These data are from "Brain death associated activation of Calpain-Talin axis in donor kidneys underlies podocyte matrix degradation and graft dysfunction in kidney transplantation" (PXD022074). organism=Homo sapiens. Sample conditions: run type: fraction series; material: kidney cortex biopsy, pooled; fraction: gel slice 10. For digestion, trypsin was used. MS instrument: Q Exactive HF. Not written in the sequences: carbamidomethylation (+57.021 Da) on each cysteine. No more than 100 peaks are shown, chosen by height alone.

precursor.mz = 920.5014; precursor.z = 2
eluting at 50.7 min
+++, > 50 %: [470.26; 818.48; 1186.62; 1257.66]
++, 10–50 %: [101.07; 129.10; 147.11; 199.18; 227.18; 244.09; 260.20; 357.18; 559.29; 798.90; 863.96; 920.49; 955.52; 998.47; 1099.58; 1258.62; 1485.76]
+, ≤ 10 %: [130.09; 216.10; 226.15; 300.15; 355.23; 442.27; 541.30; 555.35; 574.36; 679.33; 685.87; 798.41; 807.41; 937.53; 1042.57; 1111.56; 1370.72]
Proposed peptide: ILQDIASGSHPFSQVLK
Estimated confidence: 99%
Lower-ranked matches: none
Modified residues: none | Molecular formula: C83H134N22O25 | Precursor error: -0.4 ppm | Bond coverage: 13 of 16 | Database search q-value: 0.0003 | From protein: NADH-ubiquinone oxidoreductase 75 kDa subunit, mitochondrial (NDUFS1, P28331) | Location: 451-467 | Species: Homo sapiens | Neutral mass: 1838.988 Da
Peaks accounted for: 101.07 is Imm-Q; 129.10 is y1-H2O+; 130.09 is y1-NH3+; 147.11 is y1+; 199.18 is a2+; 216.10 is int. SQ; 227.18 is b2+; 244.09 is int. QD; 260.20 is y2+; 300.15 is int. DIA; 355.23 is b3+; 357.18 is int. LQD; 442.27 is a4+; 470.26 is b4+; 541.30 is y10-H2O++; 559.29 is int. PFSQV; 574.36 is y5+; 685.87 is y13++; 798.41 is y15-H2O++; 798.90 is y15-NH3++; 807.41 is y15++; 818.48 is y7+; 863.96 is y16++; 937.53 is y8-H2O+; 955.52 is y8+; 1042.57 is y9+; 1099.58 is y10+; 1186.62 is y11+; 1257.66 is y12+; 1370.72 is y13+; 1485.76 is y14+